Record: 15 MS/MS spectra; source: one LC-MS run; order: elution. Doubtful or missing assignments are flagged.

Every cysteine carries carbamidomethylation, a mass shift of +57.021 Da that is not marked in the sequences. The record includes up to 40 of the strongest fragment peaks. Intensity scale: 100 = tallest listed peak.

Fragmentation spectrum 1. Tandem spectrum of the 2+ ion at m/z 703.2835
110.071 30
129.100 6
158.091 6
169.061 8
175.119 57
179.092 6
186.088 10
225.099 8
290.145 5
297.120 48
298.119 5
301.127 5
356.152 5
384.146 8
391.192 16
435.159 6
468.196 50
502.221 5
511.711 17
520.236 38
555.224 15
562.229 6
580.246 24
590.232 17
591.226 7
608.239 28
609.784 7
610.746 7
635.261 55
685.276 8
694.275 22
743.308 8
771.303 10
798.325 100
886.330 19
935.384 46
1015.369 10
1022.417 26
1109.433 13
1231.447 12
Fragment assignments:
mz,ion
175.119,y1
290.145,y2
391.192,y3
520.236,y4
635.261,y5
798.325,y6
935.384,y7
468.196,y7^2
1022.417,y8
511.711,y8^2
555.224,y9^2
169.061,b2
297.120,b3
384.146,b4
608.239,b6
771.303,b7
886.330,b8
1015.369,b9
1231.447,b11
158.091,y1-NH3
502.221,y4-H2O
610.746,y10-NH3^2
590.232,b6-H2O
435.159,b8-NH3^2
580.246,a6
743.308,a7
694.275,parent-H2O^2
186.088,internal GQ
225.099,internal SH
301.127,internal HY
110.071,immonium H
Likeliest peptide: (pyro)-QGQSSHYDETDR (99%)

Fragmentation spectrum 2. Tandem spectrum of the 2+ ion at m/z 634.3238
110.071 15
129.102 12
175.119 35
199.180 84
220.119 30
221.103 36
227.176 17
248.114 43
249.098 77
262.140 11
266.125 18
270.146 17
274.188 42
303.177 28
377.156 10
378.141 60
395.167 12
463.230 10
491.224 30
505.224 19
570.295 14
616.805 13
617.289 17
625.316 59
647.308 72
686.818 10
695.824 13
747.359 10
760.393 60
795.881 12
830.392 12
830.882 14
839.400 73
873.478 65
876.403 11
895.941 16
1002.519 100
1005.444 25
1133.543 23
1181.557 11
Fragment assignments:
mz,ion
175.119,y1
303.177,y2
647.308,y5
760.393,y6
873.478,y7
1002.519,y8
570.295,y9^2
266.125,b2
395.167,b3
248.114,b2-H2O
249.098,b2-NH3
377.156,b3-H2O
378.141,b3-NH3
491.224,b4-NH3
625.316,parent-H2O^2
110.071,immonium H
Likeliest peptide: QHELLSQEQR (99%)
Another precursor seems to contribute: IISSIEQKEENKGGEDK, charge 3, m/z 635.32; its peaks: b2 227.176, y2 262.140, y5 505.224, y7 747.359, y8 876.403, y9 1005.444, y10 1133.543

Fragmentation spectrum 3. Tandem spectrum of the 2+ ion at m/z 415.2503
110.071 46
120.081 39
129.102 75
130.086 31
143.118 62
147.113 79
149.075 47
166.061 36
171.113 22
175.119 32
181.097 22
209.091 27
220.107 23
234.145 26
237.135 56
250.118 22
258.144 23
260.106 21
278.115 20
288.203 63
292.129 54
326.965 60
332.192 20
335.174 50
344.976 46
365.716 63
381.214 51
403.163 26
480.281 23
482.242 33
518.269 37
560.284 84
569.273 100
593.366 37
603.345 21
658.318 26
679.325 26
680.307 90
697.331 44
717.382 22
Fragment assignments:
mz,ion
147.113,y1
381.214,y3
480.281,y4
593.366,y5
365.716,y6^2
237.135,b2
129.102,y1-H2O
130.086,y1-NH3
110.071,immonium H
120.081,immonium F
Likeliest peptide: VHIVSFK (99%)
Another precursor seems to contribute: MQSFGMK, charge 2, m/z 414.69; its peaks: b2 260.106, y3 335.174, y4 482.242, y5 569.273, y6 697.331

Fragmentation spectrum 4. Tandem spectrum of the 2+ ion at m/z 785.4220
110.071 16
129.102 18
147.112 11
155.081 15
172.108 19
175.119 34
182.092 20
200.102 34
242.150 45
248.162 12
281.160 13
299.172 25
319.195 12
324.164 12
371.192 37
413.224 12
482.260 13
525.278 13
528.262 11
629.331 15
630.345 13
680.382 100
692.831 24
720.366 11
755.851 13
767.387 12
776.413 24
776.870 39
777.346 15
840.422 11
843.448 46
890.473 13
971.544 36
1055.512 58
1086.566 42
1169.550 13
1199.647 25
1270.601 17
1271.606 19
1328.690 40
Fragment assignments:
mz,ion
175.119,y1
413.224,y3
680.382,y6
843.448,y7
971.544,y8
1086.566,y9
1199.647,y10
1328.690,y11
242.150,b2
371.192,b3
890.473,b7
720.366,y12-NH3^2
776.413,parent-H2O^2
155.081,internal PG
110.071,immonium H
Likeliest peptide: LQELDKYPGIHTR (99%)

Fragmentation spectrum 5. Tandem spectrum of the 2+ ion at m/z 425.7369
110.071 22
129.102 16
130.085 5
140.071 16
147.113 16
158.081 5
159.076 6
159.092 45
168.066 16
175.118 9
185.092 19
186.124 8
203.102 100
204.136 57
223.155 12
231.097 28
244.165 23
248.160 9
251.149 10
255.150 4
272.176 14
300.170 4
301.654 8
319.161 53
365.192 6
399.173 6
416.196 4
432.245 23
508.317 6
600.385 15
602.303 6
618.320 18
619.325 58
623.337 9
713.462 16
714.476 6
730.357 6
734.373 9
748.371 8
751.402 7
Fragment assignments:
mz,ion
147.113,y1
248.160,y2
508.317,y4
623.337,y5
751.402,y6
129.102,y1-H2O
130.085,y1-NH3
734.373,y6-NH3
Likeliest peptide: VQDFLTK (90%)

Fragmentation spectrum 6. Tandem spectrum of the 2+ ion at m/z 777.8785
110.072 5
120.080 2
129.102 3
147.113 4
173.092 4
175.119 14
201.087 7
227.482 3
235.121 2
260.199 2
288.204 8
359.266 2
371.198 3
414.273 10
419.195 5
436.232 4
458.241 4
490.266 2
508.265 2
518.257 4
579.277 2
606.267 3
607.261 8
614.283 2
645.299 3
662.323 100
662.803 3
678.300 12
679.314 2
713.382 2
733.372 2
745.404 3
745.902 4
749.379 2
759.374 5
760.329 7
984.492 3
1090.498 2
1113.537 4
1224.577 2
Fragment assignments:
mz,ion
147.113,y1
508.265,y4
984.492,y8
1113.537,y9
201.087,b2
129.102,y1-H2O
1224.577,y10-NH3
173.092,a2
110.072,immonium H
120.080,immonium F
Likeliest peptide: AELQETDLFHHSK (90%)

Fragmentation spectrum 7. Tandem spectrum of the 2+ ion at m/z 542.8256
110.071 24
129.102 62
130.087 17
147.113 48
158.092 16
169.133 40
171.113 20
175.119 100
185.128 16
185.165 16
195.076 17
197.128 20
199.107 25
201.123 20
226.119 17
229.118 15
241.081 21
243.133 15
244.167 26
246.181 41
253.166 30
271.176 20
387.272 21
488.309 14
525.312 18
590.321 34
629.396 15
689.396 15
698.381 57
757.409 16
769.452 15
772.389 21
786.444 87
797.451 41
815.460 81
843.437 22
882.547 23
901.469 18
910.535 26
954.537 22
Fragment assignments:
mz,ion
175.119,y1
387.272,y3
629.396,y5
815.460,y7
698.381,b6
797.451,b7
910.535,b8
158.092,y1-NH3
271.176,y2-NH3
954.537,y8-NH3
253.166,b2-NH3
769.452,a7
Likeliest peptide: LRGELEVLR (99%)

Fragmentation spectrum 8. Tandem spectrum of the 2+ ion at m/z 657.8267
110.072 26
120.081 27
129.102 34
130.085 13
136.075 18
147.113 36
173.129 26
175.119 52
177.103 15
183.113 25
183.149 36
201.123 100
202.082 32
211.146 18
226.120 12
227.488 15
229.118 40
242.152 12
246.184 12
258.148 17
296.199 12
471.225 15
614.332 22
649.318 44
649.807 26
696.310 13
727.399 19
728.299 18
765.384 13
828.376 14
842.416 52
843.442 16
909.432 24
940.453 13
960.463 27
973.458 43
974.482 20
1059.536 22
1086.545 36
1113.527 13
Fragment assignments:
mz,ion
147.113,y1
246.184,y2
727.399,y6
842.416,y7
973.458,y8
1086.545,y9
229.118,b2
129.102,y1-H2O
130.085,y1-NH3
201.123,a2
649.318,parent-NH3^2
110.072,immonium H
Likeliest peptide: EVLMDCAHLVK (99%)

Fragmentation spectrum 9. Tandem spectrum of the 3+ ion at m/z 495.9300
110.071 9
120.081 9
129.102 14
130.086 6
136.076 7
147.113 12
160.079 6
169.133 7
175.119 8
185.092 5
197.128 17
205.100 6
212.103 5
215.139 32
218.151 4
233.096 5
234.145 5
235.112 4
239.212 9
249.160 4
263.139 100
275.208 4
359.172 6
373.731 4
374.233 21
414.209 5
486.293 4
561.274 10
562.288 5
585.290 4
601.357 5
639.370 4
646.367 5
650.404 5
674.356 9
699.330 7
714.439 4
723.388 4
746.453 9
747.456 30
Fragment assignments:
mz,ion
175.119,y1
585.290,y4
699.330,y5
414.209,b3
561.274,b4
674.356,b5
646.367,a5
110.071,immonium H
120.081,immonium F
Likeliest peptide: RQEFLLNCLHR (90%)

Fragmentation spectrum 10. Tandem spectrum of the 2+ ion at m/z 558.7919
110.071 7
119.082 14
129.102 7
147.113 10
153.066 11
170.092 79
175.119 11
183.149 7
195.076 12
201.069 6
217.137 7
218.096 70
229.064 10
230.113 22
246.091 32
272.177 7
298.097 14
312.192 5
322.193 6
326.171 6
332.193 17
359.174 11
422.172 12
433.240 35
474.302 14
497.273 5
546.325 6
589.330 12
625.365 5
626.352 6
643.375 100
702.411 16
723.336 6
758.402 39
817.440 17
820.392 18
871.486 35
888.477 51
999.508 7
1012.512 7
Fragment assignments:
mz,ion
147.113,y1
332.193,y3
433.240,y4
546.325,y5
643.375,y6
322.193,y6^2
758.402,y7
871.486,y8
246.091,b2
359.174,b3
129.102,y1-H2O
625.365,y6-H2O
626.352,y6-NH3
229.064,b2-NH3
218.096,a2
312.192,internal PIT
326.171,internal LDP
497.273,internal PITGQ
Likeliest peptide: NMLDPITGQK (99%)

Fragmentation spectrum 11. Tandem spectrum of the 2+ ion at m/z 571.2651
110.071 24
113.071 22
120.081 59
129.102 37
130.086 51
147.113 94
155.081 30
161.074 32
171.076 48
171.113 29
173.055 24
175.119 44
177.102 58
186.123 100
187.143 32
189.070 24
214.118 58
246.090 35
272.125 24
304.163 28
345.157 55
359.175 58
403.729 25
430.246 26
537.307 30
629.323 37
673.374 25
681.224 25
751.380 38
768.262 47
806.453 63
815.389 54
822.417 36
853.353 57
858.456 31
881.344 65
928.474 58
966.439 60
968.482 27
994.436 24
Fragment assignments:
mz,ion
147.113,y1
751.380,y7
822.417,y8
189.070,b2
129.102,y1-H2O
130.086,y1-NH3
161.074,a2
120.081,immonium F
Likeliest peptide: GMMAGPMATFK (90%)

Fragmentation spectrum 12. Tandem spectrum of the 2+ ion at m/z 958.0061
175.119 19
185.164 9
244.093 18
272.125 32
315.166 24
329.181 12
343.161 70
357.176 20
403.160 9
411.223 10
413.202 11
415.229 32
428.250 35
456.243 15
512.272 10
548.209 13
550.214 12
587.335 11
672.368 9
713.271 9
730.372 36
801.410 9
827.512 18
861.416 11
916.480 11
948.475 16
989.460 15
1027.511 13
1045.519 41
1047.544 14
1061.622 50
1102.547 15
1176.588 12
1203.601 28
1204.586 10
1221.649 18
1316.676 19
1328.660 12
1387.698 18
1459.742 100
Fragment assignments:
mz,ion
415.229,y4
672.368,y6
801.410,y7
948.475,y8
1047.544,y9
1176.588,y10
1459.742,y13
730.372,y13^2
272.125,b3
343.161,b4
456.243,b5
315.166,a4
428.250,a5
244.093,internal GDA
357.176,internal GDAI
413.202,internal PSVE
512.272,internal PSVEV
Likeliest peptide: VGDAIPSVEVFEKEPGNK (90%)

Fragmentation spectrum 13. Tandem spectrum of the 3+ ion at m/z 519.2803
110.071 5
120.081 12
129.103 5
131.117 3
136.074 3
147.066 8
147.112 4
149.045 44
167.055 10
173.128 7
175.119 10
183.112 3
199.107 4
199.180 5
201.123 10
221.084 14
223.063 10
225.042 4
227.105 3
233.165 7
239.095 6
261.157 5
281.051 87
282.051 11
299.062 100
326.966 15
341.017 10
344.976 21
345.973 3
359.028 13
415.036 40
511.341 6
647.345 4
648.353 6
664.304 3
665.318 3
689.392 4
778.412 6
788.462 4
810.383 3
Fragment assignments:
mz,ion
147.112,y1
261.157,y2
648.353,b11^2
129.103,y1-H2O
778.412,parent^2
110.071,immonium H
120.081,immonium F
Likeliest peptide: LQPESPFLFHVNK (45%); or GLPHVIYCRVWR (5%); or anything else (50%)
More than one sequence is compatible with the scan.

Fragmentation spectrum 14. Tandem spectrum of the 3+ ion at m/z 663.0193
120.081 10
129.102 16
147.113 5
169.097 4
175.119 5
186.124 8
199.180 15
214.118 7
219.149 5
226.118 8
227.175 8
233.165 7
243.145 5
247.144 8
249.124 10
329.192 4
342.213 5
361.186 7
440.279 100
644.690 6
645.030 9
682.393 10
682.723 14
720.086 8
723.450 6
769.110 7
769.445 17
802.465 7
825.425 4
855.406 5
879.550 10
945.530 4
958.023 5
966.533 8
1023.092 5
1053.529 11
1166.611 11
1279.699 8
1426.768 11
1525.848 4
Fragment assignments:
mz,ion
147.113,y1
945.530,y8
227.175,b2
129.102,y1-H2O
199.180,a2
Likeliest peptide: LLLSEEEVEKGIEIEEK (60%); or anything else (40%)

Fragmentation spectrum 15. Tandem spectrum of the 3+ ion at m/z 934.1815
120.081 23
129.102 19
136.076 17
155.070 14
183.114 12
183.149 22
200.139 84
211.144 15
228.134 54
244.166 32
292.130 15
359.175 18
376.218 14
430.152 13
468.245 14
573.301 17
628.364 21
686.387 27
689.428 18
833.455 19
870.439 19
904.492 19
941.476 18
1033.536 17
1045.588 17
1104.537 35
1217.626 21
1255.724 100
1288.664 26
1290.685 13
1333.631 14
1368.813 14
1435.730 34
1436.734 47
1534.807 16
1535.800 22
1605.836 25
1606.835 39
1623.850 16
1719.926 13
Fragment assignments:
mz,ion
376.218,y3
1045.588,y9
1255.724,y11
628.364,y11^2
1368.813,y12
573.301,b5
686.387,b6
833.455,b7
904.492,b8
1033.536,b9
1333.631,b12
129.102,y1-H2O
468.245,internal PLEQ
120.081,immonium F
Likeliest peptide: NPTLFIFAENDAVIPLEQVSLLTQK (90%)

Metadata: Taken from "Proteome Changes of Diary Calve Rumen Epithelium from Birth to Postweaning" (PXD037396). Species of origin: Bos taurus. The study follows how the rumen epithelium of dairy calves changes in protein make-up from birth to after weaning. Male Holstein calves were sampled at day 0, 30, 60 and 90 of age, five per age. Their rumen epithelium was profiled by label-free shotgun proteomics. Conditions of this sample: strain: Holstein; material: rumen epithelium. The digestion used trypsin. Mass spectrometer Q Exactive HF, fragmentation HCD.